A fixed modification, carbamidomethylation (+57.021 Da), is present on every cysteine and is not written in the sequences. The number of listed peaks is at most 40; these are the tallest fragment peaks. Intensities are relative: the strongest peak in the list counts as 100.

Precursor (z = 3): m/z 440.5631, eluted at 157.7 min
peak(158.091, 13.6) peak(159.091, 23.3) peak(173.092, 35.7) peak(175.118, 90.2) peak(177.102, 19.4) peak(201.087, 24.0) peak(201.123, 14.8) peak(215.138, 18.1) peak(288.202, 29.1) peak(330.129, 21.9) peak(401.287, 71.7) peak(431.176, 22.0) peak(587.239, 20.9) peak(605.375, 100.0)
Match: AEEWAQGFLLR
How sure: secure, 98%
Modified residues: none
Formula: C61H90N16O17
Precursor mass error: +0.4 ppm
Backbone bonds with an ion: 7 of 10
Protein: Probable porin (PA3038, Q9HZH0)
Protein's organism: Pseudomonas aeruginosa
Precursor neutral mass: 1318.667 Da
Order not fixed by the main ion series: A1-E2, W4-A5, G7-F8
Peak assignments: 175.12 is y1 +R, 288.20 is y2 +L, 401.29 is y3 +L, 605.38 is y5 +GF, 201.09 is b2 +AE, 330.13 is b3 +E, 587.24 is b5 +WA, 158.09 is y1-NH3, 173.09 is a2, 159.09 is imm(W)

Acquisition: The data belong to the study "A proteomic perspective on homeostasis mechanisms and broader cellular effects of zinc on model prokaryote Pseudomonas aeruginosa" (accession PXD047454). Derived from Pseudomonas aeruginosa PAO1. The sample: material: cells; medium: M9 minimal medium; time: 16 h (mid-log phase). The protease used was trypsin. Which instrument? Q Exactive.